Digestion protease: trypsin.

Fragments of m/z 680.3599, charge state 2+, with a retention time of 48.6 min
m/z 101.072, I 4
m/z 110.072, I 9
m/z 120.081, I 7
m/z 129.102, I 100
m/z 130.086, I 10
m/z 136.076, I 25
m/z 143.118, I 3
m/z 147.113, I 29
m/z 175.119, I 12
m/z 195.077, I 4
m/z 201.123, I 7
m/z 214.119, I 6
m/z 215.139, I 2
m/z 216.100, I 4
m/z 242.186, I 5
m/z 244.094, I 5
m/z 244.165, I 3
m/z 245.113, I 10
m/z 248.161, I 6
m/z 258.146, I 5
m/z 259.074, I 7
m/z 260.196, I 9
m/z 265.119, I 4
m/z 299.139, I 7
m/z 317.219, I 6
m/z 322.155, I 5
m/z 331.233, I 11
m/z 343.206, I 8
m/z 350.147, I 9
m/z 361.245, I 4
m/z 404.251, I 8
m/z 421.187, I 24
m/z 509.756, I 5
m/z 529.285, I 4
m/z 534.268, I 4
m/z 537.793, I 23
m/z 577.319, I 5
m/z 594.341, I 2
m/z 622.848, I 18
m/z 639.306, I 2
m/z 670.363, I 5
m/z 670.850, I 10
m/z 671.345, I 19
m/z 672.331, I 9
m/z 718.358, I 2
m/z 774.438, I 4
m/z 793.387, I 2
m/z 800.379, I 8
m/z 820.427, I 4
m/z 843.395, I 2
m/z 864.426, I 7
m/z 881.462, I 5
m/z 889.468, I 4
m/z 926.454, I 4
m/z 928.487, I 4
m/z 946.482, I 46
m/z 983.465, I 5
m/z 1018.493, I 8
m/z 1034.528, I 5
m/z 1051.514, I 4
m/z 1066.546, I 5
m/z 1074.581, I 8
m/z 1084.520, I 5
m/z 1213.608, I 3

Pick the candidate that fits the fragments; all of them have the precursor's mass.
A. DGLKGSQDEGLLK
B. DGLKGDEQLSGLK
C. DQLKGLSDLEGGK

(B)
The b and y ion matches total 9 for A, 13 for B and 4 for C.

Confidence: very strong
Peak identities: 101.072: Imm-Q, 129.102: y1-H2O, 130.086: y1-NH3, 147.113: y1, 242.186: y2-H2O, 258.146: a3, 260.196: y2, 317.219: y3, 404.251: y4, 529.285: y10-NH3^2, 537.793: y10^2, 594.341: y11^2, 622.848: y12^2, 671.345: precursor-H2O^2, 774.438: y7, 843.395: b8, 889.468: y8, 928.487: y9-H2O, 946.482: y9, 1074.581: y10, 1213.608: b12